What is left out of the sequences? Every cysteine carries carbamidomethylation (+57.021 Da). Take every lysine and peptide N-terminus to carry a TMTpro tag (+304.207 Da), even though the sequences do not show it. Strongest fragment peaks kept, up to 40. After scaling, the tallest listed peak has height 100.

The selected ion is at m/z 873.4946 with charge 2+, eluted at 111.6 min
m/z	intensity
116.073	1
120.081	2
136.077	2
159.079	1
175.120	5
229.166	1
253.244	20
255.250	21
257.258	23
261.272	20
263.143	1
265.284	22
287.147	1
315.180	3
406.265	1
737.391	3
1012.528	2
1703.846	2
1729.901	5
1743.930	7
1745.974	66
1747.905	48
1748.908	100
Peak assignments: 175.120 = y1 | 1745.974 = prec
ID: AAVDATVNQVLANR
Estimated confidence: weak, 60%
Observed mass: 1744.975 Da

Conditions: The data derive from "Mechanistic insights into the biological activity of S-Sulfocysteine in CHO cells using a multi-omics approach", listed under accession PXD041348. The analysed material came from Cricetulus griseus. Sample details: run type: fraction series; strain: CHO-K1 GS; material: cells; extract: tryptic peptides, high pH reversed-phase fraction; fraction: fraction 3. The proteins underwent trypsin digestion. Data were collected on timsTOF Pro.